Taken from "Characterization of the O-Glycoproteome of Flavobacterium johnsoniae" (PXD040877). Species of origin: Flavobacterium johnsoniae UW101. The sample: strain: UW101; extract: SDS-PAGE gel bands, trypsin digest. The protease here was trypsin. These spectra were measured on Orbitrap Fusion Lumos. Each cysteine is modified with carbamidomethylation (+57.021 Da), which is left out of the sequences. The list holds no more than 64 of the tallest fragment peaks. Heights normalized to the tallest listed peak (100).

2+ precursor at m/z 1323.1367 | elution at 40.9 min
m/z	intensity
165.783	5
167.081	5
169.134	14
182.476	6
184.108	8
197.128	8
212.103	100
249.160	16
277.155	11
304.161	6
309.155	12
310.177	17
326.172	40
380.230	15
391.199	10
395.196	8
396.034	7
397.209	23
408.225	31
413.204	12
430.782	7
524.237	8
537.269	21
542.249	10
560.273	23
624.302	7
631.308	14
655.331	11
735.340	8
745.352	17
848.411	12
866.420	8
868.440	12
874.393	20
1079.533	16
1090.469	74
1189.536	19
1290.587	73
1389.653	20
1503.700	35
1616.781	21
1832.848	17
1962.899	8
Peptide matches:
#1 LYPNPVESELNVTVSEENAYSYK (prob. 0.99)
Calculated mass: 2644.2544 Da | Precursor error: +1.7 ppm | Intensity explained: 83% | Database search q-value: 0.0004 | Protein match: Peptidase family M4, thermolysin (Fjoh_0886, A5FLJ5) | Protein positions: 856-878 | Organism: Flavobacterium johnsoniae | Neutral mass: 2644.259 Da | Termini: one end was not made by the enzyme
Fragment assignments:
310.177,y2
397.209,y3
560.273,y4
631.308,y5
745.352,y6
874.393,y7
1090.469,y9
1189.536,y10
1290.587,y11
1389.653,y12
1503.700,y13
1616.781,y14
1832.848,y16
277.155,b2
249.160,a2
169.134,int. PV-CO
184.108,int. PN-CO
197.128,int. PV
212.103,int. PN
309.155,int. PNP
326.172,int. PVE
408.225,int. PNPV
413.204,int. PVES
537.269,int. PNPVE
542.249,int. PVESE
624.302,int. PNPVES
655.331,int. PVESEL